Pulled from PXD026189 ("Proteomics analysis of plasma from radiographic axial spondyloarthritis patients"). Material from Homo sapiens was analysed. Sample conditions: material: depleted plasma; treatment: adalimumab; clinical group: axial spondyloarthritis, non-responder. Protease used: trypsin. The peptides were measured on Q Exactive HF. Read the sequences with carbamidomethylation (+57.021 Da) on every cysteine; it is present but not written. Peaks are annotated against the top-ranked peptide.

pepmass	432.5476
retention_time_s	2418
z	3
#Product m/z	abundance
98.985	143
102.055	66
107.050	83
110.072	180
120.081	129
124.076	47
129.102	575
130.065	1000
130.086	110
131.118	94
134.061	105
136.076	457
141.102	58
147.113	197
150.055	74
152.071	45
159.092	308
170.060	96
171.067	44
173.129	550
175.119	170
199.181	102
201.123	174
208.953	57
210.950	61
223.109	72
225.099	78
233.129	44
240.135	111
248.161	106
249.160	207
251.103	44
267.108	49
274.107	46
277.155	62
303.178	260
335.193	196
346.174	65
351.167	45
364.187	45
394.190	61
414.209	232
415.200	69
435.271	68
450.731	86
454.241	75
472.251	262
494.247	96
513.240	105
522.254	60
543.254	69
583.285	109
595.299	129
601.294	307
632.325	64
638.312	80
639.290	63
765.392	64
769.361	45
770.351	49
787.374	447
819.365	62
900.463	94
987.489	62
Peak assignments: -
Peptide matches: unassigned
Measured neutral mass: 1294.621 Da